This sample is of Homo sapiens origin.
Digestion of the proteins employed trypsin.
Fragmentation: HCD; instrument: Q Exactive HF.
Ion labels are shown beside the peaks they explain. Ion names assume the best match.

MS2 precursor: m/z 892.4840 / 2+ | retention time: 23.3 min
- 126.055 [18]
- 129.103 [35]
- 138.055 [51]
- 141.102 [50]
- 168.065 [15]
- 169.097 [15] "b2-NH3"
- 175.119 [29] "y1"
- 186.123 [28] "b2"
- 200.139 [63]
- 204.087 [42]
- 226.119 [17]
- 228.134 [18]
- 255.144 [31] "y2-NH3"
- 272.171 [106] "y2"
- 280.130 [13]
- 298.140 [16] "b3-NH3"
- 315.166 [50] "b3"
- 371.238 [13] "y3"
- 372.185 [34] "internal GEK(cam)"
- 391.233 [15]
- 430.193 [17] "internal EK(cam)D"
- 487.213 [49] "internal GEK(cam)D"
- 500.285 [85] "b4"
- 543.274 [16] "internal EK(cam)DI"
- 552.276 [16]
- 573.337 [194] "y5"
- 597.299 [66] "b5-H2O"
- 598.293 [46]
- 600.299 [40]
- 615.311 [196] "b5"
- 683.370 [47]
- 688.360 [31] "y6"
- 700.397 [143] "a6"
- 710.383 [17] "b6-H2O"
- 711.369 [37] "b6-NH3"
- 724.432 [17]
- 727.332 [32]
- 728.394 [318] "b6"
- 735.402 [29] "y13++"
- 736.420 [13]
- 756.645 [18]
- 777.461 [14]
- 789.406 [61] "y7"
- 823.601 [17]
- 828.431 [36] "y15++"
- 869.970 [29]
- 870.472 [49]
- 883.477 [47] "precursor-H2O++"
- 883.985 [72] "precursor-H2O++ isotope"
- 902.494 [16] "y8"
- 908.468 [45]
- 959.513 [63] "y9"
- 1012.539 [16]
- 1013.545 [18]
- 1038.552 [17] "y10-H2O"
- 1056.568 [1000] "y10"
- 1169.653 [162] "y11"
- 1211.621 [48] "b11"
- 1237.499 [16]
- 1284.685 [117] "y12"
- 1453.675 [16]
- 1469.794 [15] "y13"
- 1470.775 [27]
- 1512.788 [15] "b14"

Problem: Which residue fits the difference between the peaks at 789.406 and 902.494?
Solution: The spacing comes out at 113.088. That corresponds to leucine or isoleucine (L/I), residue mass 113.084.

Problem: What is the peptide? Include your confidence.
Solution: KGEK(cam)DIPGLTDTTVPR [0.90]

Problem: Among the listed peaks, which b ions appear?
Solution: b2, b3, b4, b5, b6, b11 and b14.

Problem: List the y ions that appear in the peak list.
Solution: y1, y2, y3, y5, y6, y7, y8, y9, y10, y11, y12, y13 and y15.

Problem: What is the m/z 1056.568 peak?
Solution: mz=1056.568; ion=y10; description=the last 10 residues (PGLTDTTVPR), charge 1+

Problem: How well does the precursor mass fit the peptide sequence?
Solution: Computed m/z 892.4811, giving +3.3 ppm error.